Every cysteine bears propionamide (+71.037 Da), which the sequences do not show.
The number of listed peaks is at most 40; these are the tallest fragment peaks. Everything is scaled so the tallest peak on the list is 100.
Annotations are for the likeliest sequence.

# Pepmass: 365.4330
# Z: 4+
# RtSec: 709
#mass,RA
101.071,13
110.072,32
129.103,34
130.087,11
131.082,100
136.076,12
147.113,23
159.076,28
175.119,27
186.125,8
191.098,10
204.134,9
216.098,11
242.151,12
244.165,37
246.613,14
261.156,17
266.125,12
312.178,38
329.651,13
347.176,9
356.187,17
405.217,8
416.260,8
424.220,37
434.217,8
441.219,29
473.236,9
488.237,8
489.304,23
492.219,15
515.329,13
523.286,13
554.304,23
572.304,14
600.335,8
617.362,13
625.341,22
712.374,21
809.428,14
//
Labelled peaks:
- 175.119: y1+ +R
- 312.178: y2+ +H
- 441.219: y3+ +E
- 554.304: y4+ +L
- 625.341: y5+ +A
- 712.374: y6+ +S
- 809.428: y7+ +P
- 405.217: y7++
- 434.217: y11+++
- 159.076: b2+ +SA
- 131.082: a2+
- 266.125: internal HQ
- 492.219: internal PEHQ
- 101.071: Q immonium
- 110.072: H immonium
Interpretation: SAPEHQPSALEHR 99%
Elemental formula: C61H95N21O21
Mass error: +1.2 ppm
Intensity explained: 50%
Backbone bonds with an ion: 8 of 12
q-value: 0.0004
Protein: Catalase (CAT, P00432)
Protein positions: 410-422
Protein's organism: Bos taurus
Measured neutral mass: 1457.703 Da
Termini: one end was not made by the enzyme
Stretches of unproven order: S1-A2, P3-Q6

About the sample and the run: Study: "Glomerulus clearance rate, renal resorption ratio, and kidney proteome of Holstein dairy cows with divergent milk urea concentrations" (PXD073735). Species sampled: Bos taurus. The sample: strain: German Holstein; material: kidney cortex and medulla; medium: total mixed ration, 15% crude protein. Protease: trypsin. Instrument = Q Exactive HF.